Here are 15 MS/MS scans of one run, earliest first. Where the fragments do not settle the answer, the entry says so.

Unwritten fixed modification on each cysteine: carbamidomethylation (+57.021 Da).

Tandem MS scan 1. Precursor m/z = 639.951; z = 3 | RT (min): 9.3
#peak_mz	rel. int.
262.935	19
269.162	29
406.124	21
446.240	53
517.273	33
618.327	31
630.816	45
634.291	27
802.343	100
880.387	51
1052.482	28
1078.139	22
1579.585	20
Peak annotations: 446.240 is y4, 517.273 is y5, 618.327 is y6, 802.343 is y15^2, 880.387 is y17^2, 1052.482 is y10
Best candidate: GTGVNQDGHSESMTAPSSR (good)
Elemental formula: C74H120N26O32S
Protein match: Polyketide synthase (mchA, Q1D518)
Residues: 275-293
Measured neutral mass: 1916.831 Da

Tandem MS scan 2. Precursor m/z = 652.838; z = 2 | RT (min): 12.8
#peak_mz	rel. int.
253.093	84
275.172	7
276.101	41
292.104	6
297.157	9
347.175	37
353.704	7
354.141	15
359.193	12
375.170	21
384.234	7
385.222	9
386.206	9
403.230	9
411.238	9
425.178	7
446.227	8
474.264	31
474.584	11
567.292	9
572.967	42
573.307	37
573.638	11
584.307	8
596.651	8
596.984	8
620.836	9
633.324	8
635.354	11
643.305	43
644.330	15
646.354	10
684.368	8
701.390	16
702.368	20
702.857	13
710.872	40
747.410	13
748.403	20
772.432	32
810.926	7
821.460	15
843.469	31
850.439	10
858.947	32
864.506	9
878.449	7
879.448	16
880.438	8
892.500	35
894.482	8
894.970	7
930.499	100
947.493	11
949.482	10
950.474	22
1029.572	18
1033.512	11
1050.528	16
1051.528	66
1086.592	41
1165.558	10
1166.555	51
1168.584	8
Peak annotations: 276.101 is b3, 620.836 is precursor-CH4SO^2, 644.330 is precursor-NH3^2, 701.390 is y5, 1029.572 is y8, 1086.592 is y9
Best candidate: M(+15.99)AGTRAPSRWR (good)
Elemental formula: C54H89N21O15S
Protein match: Transglutaminase-like superfamily domain protein (MXAN_3359, Q1D717)
Residues: 1-11
Measured neutral mass: 1303.661 Da
Probably mixed in: HDTAMTGEATLR [z=2] - 253.093 is b2, 354.141 is b3, 425.178 is b4, 646.354 is y6, 949.482 is y9, 1050.528 is y10, 1165.558 is y11

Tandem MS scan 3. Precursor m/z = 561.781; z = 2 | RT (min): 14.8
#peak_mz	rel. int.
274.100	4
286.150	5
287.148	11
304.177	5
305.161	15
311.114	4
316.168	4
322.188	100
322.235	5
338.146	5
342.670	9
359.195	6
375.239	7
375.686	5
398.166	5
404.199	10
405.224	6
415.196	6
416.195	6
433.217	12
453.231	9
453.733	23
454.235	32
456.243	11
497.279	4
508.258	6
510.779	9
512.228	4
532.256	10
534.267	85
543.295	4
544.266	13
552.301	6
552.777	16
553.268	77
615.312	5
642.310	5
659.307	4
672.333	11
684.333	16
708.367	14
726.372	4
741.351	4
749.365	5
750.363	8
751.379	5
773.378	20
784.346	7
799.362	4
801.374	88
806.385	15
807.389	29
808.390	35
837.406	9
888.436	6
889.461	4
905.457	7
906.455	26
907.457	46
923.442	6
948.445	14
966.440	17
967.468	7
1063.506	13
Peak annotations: 286.150 is b2, 304.177 is y2-H2O, 305.161 is y2-NH3, 322.188 is y2, 398.166 is b3-NH3, 415.196 is b3, 433.217 is y3-H2O, 508.258 is y4, 552.777 is precursor-H2O^2, 553.268 is precursor-NH3^2, 615.312 is b5, 672.333 is b6, 708.367 is y6, 773.378 is a7, 784.346 is b7-NH3, 801.374 is b7, 837.406 is y7, 948.445 is b8, 966.440 is y8
Best candidate: REESLGEFR (firm)
Elemental formula: C47H75N15O17
Protein match: UDP-N-acetylmuramate--L-alanine ligase (murC, Q1D0T1)
Residues: 272-280
Measured neutral mass: 1121.547 Da

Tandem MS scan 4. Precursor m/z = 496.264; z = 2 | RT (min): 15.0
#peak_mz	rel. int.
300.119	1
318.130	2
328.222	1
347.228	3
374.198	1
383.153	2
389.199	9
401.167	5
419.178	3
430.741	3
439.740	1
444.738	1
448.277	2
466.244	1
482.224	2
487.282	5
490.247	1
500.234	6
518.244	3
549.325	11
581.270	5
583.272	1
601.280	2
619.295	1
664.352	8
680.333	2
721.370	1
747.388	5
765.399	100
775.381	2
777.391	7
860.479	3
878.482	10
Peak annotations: 389.199 is y6^2, 466.244 is y3, 581.270 is y4, 680.333 is y5, 777.391 is y6
Best candidate: LTPVDYQR (good)
Elemental formula: C44H70N12O14
Protein match: Uncharacterized protein (MXAN_4180, Q1D4R8)
Residues: 209-216
Measured neutral mass: 990.513 Da
Probably mixed in: LITDTTVTK [z=2] - 328.222 is b3, 347.228 is y3, 448.277 is y4, 549.325 is y5, 664.352 is y6, 765.399 is y7, 878.482 is y8

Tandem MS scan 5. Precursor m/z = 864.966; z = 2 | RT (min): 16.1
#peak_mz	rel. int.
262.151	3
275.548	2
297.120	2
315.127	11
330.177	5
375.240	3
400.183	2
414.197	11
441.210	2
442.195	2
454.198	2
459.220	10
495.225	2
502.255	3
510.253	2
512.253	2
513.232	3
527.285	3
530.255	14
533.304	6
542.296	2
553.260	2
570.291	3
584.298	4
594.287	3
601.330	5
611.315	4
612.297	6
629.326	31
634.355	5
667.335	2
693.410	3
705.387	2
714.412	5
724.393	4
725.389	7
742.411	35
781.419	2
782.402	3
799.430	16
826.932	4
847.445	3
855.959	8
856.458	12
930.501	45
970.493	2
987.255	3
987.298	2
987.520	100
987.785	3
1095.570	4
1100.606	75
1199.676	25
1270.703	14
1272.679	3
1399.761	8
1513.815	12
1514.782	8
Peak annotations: 262.151 is y2, 297.120 is NEA-H2O internal, 315.127 is NEA internal, 330.177 is b3, 375.240 is y3, 414.197 is NEAV internal, 441.210 is b4-H2O, 442.195 is b4-NH3, 459.220 is b4, 512.253 is b5-H2O, 513.232 is b5-NH3, 530.255 is b5, 533.304 is y5, 542.296 is y11-NH3^2, 601.330 is a6, 611.315 is b6-H2O, 612.297 is b6-NH3, 629.326 is b6, 634.355 is y6, 705.387 is y7, 714.412 is a7, 724.393 is b7-H2O, 725.389 is b7-NH3, 742.411 is b7, 781.419 is b8-H2O, 782.402 is b8-NH3, 799.430 is b8, 855.959 is precursor-H2O^2, 856.458 is precursor-NH3^2, 930.501 is y9, 970.493 is y10-NH3, 987.520 is y10, 1095.570 is b11, 1100.606 is y11, 1199.676 is y12, 1270.703 is y13, 1399.761 is y14, 1513.815 is y15
Best candidate: SKNEAVLGPQATGTISR (firm)
Elemental formula: C72H125N23O26
Protein match: Efflux transporter, RND family, MFP subunit (MXAN_2968, Q1D846)
Residues: 69-85
Measured neutral mass: 1727.917 Da

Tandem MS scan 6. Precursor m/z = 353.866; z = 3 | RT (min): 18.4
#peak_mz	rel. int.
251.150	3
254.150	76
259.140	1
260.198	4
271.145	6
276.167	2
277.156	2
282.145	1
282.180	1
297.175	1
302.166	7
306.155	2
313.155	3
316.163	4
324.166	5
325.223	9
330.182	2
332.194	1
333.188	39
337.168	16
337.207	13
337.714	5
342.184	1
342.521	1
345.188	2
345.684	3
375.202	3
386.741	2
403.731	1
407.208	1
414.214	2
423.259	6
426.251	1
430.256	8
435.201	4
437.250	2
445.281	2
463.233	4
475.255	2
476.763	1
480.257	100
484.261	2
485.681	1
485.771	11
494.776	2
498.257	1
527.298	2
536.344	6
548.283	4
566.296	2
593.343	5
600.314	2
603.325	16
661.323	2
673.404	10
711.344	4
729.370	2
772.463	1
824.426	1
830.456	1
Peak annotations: 260.198 is y2, 337.207 is y5^2, 386.741 is y6^2, 423.259 is y3, 430.256 is y7^2, 485.771 is y8-H2O^2, 494.776 is y8^2, 536.344 is y4, 673.404 is y5, 772.463 is y6
Best candidate: AESVHLYLK (good)
Elemental formula: C49H78N12O14
Protein match: Protein ImpD (MXAN_4809, Q1D303)
Residues: 2-10
Measured neutral mass: 1058.576 Da

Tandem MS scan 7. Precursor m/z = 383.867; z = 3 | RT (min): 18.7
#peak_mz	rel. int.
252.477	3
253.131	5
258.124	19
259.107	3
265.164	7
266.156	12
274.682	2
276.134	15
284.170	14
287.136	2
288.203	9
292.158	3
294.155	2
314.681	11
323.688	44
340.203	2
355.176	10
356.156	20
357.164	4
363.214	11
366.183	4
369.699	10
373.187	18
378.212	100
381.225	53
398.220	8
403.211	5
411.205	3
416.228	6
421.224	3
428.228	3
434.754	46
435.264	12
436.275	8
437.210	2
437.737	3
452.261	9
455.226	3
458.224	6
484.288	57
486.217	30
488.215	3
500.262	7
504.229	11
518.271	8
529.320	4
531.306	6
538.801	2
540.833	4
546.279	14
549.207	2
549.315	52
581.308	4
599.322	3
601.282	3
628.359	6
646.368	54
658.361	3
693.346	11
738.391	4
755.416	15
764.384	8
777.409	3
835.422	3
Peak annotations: 258.124 is b2-H2O, 259.107 is b2-NH3, 276.134 is b2, 284.170 is y2, 292.158 is y8^3, 323.688 is y6^2, 355.176 is b3-H2O, 363.214 is y3-H2O, 373.187 is b3, 381.225 is y3, 403.211 is PAPH internal, 437.737 is y8^2, 452.261 is y4, 486.217 is b4-H2O, 500.262 is PPAPH internal, 504.229 is b4, 549.315 is y5, 601.282 is b5, 646.368 is y6, 777.409 is y7
Best candidate: QFPMPPAPHK (firm)
Elemental formula: C54H80N14O12S
Protein match: D-lysine 5,6-aminomutase, alpha subunit (kamD, Q1D462)
Residues: 144-153
Measured neutral mass: 1148.579 Da

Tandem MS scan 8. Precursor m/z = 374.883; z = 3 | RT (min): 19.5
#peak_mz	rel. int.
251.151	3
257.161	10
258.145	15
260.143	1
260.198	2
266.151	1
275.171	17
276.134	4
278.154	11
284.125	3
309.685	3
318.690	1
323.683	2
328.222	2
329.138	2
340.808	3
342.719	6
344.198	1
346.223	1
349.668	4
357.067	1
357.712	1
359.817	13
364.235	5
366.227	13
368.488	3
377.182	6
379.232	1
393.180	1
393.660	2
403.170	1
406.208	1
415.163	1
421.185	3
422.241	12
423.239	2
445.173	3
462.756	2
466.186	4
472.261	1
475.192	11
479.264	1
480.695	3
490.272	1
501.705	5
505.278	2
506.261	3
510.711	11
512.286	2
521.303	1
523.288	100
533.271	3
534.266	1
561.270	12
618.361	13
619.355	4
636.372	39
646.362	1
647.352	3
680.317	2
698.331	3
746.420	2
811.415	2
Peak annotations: 260.143 is y2-H2O, 278.154 is y2, 349.668 is y6^2, 393.180 is y3, 406.208 is y7^2, 462.756 is y8^2, 512.286 is y9^2, 561.270 is y5, 680.317 is y6-H2O, 698.331 is y6, 811.415 is y7
Best candidate: VVLLHPADMK (good)
Elemental formula: C51H87N13O13S
Protein match: Oxidoreductase alpha (Molybdopterin) subunit (MXAN_4341, Q1D4A9)
Residues: 698-707
Measured neutral mass: 1121.627 Da

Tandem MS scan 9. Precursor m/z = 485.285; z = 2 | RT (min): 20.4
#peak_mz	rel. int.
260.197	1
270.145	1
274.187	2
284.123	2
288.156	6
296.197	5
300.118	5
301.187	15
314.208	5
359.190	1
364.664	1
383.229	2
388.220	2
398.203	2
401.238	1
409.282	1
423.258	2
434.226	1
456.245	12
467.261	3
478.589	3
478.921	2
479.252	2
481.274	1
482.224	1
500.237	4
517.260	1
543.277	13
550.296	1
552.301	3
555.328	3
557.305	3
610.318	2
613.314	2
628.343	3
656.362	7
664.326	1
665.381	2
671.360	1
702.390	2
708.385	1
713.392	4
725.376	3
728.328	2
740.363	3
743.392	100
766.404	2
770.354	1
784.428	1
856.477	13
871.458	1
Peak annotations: 270.145 is SLS-H2O internal, 288.156 is SLS internal, 296.197 is b3-H2O, 300.118 is SPD internal, 314.208 is b3, 359.190 is y3, 401.238 is ISLS internal, 409.282 is b4-H2O, 456.245 is y4, 543.277 is y5, 656.362 is y6, 725.376 is y7-H2O, 743.392 is y7, 856.477 is y8
Best candidate: IISLSPDPK (firm)
Elemental formula: C44H76N10O14
Protein match: Tetratricopeptide repeat protein (MXAN_4870, Q1D2U5)
Residues: 112-120
Measured neutral mass: 968.555 Da

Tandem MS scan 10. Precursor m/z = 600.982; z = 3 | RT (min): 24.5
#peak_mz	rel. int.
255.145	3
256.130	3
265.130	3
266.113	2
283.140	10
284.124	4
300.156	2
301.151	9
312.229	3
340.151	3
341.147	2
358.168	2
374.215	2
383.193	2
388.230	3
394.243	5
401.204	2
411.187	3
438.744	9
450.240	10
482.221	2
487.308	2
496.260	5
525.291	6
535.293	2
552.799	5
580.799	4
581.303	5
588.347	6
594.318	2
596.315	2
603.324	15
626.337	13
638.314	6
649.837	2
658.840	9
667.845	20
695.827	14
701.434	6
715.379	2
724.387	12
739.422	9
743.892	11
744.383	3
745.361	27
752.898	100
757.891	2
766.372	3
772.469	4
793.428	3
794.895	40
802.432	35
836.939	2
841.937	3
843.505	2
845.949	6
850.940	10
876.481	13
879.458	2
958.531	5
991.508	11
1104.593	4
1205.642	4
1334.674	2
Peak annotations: 312.229 is b3, 394.243 is y6^2, 580.799 is y9^2, 581.303 is y9^2 isotope, 638.314 is y10^2, 695.827 is y11^2, 745.361 is y12^2, 794.895 is y13^2
Best candidate: VLVVDDEEDTRELLR (good)
Elemental formula: C76H129N21O29
Protein match: histidine kinase (MXAN_2785, Q1D8M1)
Residues: 952-966
Measured neutral mass: 1799.924 Da

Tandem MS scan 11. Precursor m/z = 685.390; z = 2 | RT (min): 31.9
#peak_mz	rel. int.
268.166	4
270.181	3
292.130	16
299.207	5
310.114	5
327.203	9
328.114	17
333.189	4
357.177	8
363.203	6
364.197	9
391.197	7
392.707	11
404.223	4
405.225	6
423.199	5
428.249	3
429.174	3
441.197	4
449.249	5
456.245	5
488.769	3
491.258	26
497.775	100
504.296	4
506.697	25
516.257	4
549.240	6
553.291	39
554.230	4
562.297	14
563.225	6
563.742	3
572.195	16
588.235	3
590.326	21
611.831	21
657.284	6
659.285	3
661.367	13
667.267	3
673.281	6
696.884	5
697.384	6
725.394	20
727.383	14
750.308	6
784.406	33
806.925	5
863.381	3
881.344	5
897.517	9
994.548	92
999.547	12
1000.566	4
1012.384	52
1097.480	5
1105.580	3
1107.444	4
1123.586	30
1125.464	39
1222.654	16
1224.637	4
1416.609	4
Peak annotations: 999.547 is y9
Best candidate: LGLSPDVTLDLAR (tentative)
Measured neutral mass: 1368.765 Da
Probably mixed in: MMGHDLPDDLYGAVVEPLGHVSAASR [z=4] - 333.189 is y3, 404.223 is y4, 491.258 is y5, 572.195 is b5, 590.326 is y6, 727.383 is y7, 784.406 is y8, 994.548 is y10, 1012.384 is b9, 1123.586 is y11, 1125.464 is b10, 1222.654 is y12

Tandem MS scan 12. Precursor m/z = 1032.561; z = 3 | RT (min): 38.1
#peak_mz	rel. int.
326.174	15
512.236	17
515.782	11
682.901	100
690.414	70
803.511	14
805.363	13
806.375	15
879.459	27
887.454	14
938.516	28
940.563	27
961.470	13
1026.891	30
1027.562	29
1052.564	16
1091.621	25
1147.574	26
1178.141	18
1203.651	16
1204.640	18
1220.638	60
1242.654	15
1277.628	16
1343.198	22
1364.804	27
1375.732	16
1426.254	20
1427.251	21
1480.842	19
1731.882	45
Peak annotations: 326.174 is VEP internal, 512.236 is PGELD internal, 682.901 is y12^2, 690.414 is y6, 803.511 is y7, 879.459 is b8, 938.516 is y17^2, 940.563 is y8, 1026.891 is precursor-NH3^3, 1052.564 is y19^2, 1091.621 is b10, 1203.651 is b22^2, 1220.638 is b11, 1343.198 is b25-H2O^2, 1364.804 is y12, 1731.882 is b16
Best candidate: VTIVEAEHIVEPGELDPDLVHIPSIFVK (good)
Elemental formula: C143H227N33O43
Protein match: 3-oxoacid CoA-transferase family, subunit A (MXAN_3790, Q1D5V1)
Residues: 184-211
Measured neutral mass: 3094.661 Da

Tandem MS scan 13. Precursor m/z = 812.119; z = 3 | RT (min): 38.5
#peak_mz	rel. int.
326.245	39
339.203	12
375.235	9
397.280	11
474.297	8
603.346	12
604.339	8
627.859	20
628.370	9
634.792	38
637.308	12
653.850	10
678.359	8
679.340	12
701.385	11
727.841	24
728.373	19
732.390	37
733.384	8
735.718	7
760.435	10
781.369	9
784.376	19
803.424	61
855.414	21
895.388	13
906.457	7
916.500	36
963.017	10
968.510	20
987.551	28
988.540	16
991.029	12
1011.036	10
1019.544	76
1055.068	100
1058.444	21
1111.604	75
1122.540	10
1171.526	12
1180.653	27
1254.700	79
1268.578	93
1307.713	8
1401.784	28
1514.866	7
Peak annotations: 326.245 is b3, 339.203 is PGIA internal, 375.235 is y3, 397.280 is b4, 474.297 is y4, 603.346 is y5, 627.859 is y12^2, 701.385 is y13^2, 732.390 is y6, 803.424 is y7, 916.500 is y8, 987.551 is y9, 991.029 is y20^2, 1011.036 is y21-NH3^2, 1019.544 is y21^2, 1055.068 is y22^2, 1111.604 is y23^2, 1180.653 is b13, 1254.700 is y12, 1401.784 is y13, 1514.866 is y14
Best candidate: VLIAGGGTGGHLFPGIALAEEVVTR (firm)
Elemental formula: C110H180N30O32
Protein match: UDP-N-acetylglucosamine--N-acetylmuramyl-(pentapeptide) pyrophosphoryl-undecaprenol N-acetylglucosamine transferase (murG, Q1D0T0)
Residues: 4-28
Measured neutral mass: 2433.335 Da

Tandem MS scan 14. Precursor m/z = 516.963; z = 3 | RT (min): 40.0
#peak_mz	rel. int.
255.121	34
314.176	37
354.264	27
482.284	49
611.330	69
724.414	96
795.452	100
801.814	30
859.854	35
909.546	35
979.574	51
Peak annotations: 482.284 is y4, 611.330 is y5, 724.414 is y6, 795.452 is y7, 979.574 is y9
Best candidate: DVLEIALALEGLHR (good)
Elemental formula: C69H117N19O21
Protein match: DNA polymerase III subunit alpha (dnaE, Q1D042)
Residues: 505-518
Measured neutral mass: 1547.867 Da

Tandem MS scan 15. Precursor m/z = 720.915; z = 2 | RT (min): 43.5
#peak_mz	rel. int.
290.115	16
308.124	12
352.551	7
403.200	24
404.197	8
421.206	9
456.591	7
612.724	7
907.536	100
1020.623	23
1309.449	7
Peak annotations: 290.115 is b3-H2O, 308.124 is b3, 403.200 is b4-H2O, 421.206 is b4, 907.536 is y7, 1020.623 is y8
Best candidate: GYSIIPLVLYFR (good)
Elemental formula: C72H109N15O16
Protein match: SsrA-binding protein (smpB, Q1DAN7)
Residues: 112-123
Measured neutral mass: 1439.815 Da

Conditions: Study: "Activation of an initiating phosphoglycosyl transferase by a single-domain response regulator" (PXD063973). Source species: Myxococcus xanthus DK 1622. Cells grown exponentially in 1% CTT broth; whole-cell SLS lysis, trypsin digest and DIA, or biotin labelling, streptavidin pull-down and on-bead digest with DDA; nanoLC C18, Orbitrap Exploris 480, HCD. The sample: strain: DK1622 background; material: cells. Peptides were generated by digestion with trypsin. The instrument was Orbitrap Exploris 480, and the fragmentation method was HCD.